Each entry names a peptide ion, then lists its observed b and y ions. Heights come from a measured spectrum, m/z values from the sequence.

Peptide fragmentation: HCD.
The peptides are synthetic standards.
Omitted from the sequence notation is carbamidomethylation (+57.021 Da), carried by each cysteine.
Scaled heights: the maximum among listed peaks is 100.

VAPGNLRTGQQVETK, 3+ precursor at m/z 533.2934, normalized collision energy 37
147.1128 26 y1
171.1128 28 b2
248.1605 61 y2
377.2031 11 y3
476.2715 9 y4
523.7831 3 y9²⁺
580.3251 8 y10²⁺
604.3301 4 y5
611.3386 1 b12²⁺
637.3466 23 y11²⁺
665.8573 100 y12²⁺
714.3837 56 y13²⁺
749.9023 6 y14²⁺
789.4101 3 y7
890.4578 5 y8
1046.5588 2 y9

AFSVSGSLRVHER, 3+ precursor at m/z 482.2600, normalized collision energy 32
175.1190 15 y1
219.1128 8 b2
306.1448 2 b3
477.2674 6 y8²⁺
520.7834 27 y9²⁺
540.2889 1 y4
570.3176 17 y10²⁺
571.3093 2 b11²⁺
613.8336 100 y11²⁺
687.3679 8 y12²⁺
749.3828 3 b8

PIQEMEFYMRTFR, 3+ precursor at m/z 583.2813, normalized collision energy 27
175.1190 3 y1
211.1441 13 b2
339.2027 5 b3
437.2236 1 y6²⁺
468.2453 1 b4
510.7578 5 y7²⁺
575.2791 3 y8²⁺
640.7994 10 y9²⁺
705.3207 24 y10²⁺
728.3284 1 b6
769.3500 100 y11²⁺
825.8920 32 y12²⁺

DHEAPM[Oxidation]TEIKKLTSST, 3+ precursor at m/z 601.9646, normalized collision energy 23
120.0655 10 y1
207.0975 5 y2
253.0931 65 b2
294.1296 4 y3
382.1357 20 b3
399.6580 4 b7²⁺
439.2713 12 y8²⁺
453.1729 15 b4
676.3605 27 y12²⁺
705.3583 5 b12²⁺
711.8791 46 y13²⁺
764.4512 5 y7
776.4004 100 y14²⁺
799.3981 7 b14²⁺
842.9142 9 b15²⁺
877.5353 8 y8
927.3513 7 b8

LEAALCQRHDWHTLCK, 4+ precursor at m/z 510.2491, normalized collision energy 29
147.1128 33 y1
243.1339 19 b2
307.1435 6 y2
422.7104 13 y6²⁺
514.2347 4 y11³⁺
521.2752 9 y4
551.9294 11 y12³⁺
575.6085 19 y13³⁺
597.7878 4 b10²⁺
599.2875 100 y14³⁺
642.3017 28 y15³⁺
658.3341 10 y5
770.8484 11 y11²⁺
827.3905 14 y12²⁺
844.4134 5 y6
862.9091 7 y13²⁺

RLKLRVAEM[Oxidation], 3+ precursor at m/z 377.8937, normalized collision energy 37
166.0532 36 y1
256.1894 4 b4²⁺
270.1924 16 b2
334.2399 100 b5²⁺
383.7741 36 b6²⁺
398.2874 23 b3
419.2927 47 b7²⁺
483.8140 40 b8²⁺
511.3715 11 b4
621.3025 1 y5
766.5410 2 b6

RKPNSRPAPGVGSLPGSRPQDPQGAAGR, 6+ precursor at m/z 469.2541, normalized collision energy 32
175.1190 11 y1
187.6110 2 y4²⁺
216.1217 1 y5²⁺
232.1404 9 y2
303.1775 31 y3
303.1789 31 b8³⁺
328.6774 16 y7²⁺
335.5298 2 b9³⁺
354.5370 7 b10³⁺
374.2146 14 y4
387.5598 8 b11³⁺
406.5669 17 b12³⁺
431.2361 100 y5
435.5776 13 b13³⁺
454.2647 8 b8²⁺
465.2359 7 y14³⁺
531.3018 69 b10²⁺
559.2947 12 y6
580.8360 20 b11²⁺
609.3467 63 b12²⁺
620.3130 2 y12²⁺
648.8238 11 y13²⁺
652.8627 74 b13²⁺
656.3475 13 y7
680.7119 3 b20³⁺
697.3502 16 y14²⁺
709.4048 29 b14²⁺
719.0541 17 b21³⁺
751.4051 2 b22³⁺
996.4857 2 y10